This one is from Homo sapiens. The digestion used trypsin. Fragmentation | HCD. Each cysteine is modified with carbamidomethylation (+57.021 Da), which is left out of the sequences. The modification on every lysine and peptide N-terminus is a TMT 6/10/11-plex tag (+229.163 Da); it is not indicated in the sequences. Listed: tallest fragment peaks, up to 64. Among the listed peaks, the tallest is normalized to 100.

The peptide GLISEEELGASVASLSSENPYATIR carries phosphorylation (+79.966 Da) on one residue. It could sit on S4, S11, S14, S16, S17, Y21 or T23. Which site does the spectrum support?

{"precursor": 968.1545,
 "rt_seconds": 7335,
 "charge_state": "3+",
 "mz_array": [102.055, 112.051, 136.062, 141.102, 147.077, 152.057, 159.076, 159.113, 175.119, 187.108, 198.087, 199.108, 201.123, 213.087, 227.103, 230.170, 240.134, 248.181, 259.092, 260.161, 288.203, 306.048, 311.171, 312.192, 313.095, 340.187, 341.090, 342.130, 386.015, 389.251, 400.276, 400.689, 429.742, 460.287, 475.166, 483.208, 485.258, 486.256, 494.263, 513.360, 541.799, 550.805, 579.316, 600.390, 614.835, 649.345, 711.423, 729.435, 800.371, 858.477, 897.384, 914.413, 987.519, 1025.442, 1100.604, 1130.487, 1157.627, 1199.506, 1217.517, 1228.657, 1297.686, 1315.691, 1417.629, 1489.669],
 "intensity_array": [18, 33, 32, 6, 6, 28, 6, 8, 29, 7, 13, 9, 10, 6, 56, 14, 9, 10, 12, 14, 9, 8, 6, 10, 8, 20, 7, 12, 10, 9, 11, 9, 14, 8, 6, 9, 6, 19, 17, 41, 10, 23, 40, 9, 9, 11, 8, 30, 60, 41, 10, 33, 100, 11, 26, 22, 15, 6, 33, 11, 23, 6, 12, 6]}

The peptide is GLISEEELGASVASLSSENPY(ph)ATIR; the site is Y21. y(3) at 389.251 and y(4) at 460.287 can be explained by Y21 but not by T23. A fit to y(6) 2+ at 400.689, y(6) at 800.371 and y(7) at 914.413 is obtained with Y21 and not with S17. The evidence from y(6) at 800.371, y(7) at 914.413 and y(9) at 1130.487 fits Y21 and not S16.

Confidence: 99%
Ions assigned: {"y(1)": 175.119, "y(2)": 288.203, "y(3)": 389.251, "y(4)": 460.287, "y(6)": 800.371, "y(6) 2+": 400.689, "y(7)": 914.413, "y(9)": 1130.487, "y(10)": 1217.517, "y(12)": 1417.629, "b(2)": 400.276, "b(3)": 513.360, "b(4)": 600.390, "b(5)": 729.435, "b(6)": 858.477, "b(7)": 987.519, "b(8)": 1100.604, "b(9)": 1157.627, "b(10)": 1228.657, "b(11)": 1315.691, "y(7)-NH3": 897.384, "y(8)-H2O": 1025.442, "y(10)-H2O": 1199.506, "b(5)-H2O": 711.423, "b(11)-H2O": 1297.686, "internal AS": 159.076, "internal SV-CO": 159.113, "internal SV": 187.108, "internal IS": 201.123, "internal EE": 259.092, "internal PY(ph)-CO": 313.095, "internal PY(ph)": 341.090, "internal SEEE": 475.166, "Imm-E": 102.055, "tag ion": 230.170}